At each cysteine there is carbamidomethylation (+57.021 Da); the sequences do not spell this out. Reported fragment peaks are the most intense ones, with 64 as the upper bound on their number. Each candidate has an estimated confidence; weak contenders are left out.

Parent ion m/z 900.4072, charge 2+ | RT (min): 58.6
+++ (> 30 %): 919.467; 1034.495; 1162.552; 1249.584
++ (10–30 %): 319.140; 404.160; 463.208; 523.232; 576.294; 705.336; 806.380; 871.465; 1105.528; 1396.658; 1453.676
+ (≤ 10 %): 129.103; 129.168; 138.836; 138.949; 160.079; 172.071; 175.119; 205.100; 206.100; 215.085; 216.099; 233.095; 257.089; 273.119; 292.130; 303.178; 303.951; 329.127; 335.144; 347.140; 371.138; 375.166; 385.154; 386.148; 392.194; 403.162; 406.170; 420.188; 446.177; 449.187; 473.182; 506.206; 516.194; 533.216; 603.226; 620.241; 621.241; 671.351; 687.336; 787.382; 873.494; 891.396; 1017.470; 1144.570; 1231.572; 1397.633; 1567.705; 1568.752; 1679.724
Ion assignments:
y1: 175.119
y2: 303.178
y3: 463.208
y4: 576.294
y5: 705.336
y6: 806.380
y7: 919.467
y8: 1034.495
y9: 1105.528
y10: 1162.552
y11: 1249.584
y12: 1396.658
y13: 1453.676
y14: 1567.705
b2: 233.095
b3: 347.140
b4: 404.160
y3-NH3: 446.177
y8-NH3: 1017.470
y11-H2O: 1231.572
b2-H2O: 215.085
b3-H2O: 329.127
b4-H2O: 386.148
b5-H2O: 533.216
a2: 205.100
a3: 319.140
precursor-H2O^2: 891.396
int(NG): 172.071
int(TN): 216.099
int(TNG): 273.119
int(GFS): 292.130
int(EIC-H2O): 385.154
int(EIC): 403.162
int(NGFS): 406.170
int(TNGF): 420.188
What it could be: {"MTNGFSGADLTEICQR": "99%"}
Formula: C73H118N22O27S2; Backbone bonds with an ion: 14 of 15; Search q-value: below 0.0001; Protein match: Transitional endoplasmic reticulum ATPase (Vcp, Q01853); Protein positions: 678-693; Neutral mass: 1798.800 Da; Residues whose order the peaks leave open: M1-T2

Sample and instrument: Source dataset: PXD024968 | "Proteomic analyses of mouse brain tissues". Origin (species): Mus musculus. Proteolytic enzyme: trypsin. Data were collected with HCD fragmentation on Q Exactive HF.